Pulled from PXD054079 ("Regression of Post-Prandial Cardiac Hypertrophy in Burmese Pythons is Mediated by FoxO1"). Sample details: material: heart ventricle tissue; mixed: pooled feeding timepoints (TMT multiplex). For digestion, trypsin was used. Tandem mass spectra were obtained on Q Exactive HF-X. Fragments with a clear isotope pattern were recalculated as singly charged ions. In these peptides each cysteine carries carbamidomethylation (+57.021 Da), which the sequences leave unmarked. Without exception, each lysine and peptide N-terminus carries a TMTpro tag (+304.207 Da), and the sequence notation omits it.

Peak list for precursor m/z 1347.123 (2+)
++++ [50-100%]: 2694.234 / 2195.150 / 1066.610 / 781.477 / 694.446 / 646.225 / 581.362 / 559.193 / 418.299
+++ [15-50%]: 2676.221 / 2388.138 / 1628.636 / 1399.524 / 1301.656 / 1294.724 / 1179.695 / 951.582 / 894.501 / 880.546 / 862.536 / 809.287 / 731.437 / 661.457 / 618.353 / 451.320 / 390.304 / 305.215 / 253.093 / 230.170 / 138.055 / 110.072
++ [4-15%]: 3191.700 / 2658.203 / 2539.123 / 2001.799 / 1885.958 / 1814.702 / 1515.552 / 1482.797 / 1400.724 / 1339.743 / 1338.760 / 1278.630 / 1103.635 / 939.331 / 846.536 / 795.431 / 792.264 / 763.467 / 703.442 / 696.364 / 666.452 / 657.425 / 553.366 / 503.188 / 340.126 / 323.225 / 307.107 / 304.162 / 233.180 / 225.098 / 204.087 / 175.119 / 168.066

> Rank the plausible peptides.
LYLSVADIDSTCLEYSHDCQ, probability 99%

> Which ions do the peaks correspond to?
418.30 → b_1
581.36 → b_2
1066.61 → b_7
559.19 → y_4
694.45 → b_3
646.23 → y_5
781.48 → b_4
1294.72 → b_9
809.29 → y_6
305.22 → intact tag
862.54 → b_5-H2O
880.55 → b_5
951.58 → b_6
110.07 → H immonium
1399.52 → y_11
1179.70 → b_8
390.30 → a_1
253.09 → internal HD
763.47 → b_4-H2O
225.10 → internal SH
340.13 → internal SHD
503.19 → internal YSHD
307.11 → y_2
666.45 → a_3
792.26 → y_6-NH3
1482.80 → b_11
553.37 → a_2

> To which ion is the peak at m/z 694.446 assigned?
The peak at m/z 694.446 is assigned to b_3, which represents the first 3 residues (LYL), charge 1+.

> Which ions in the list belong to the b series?
b1, b2, b3, b4, b5, b6, b7, b8, b9 and b11.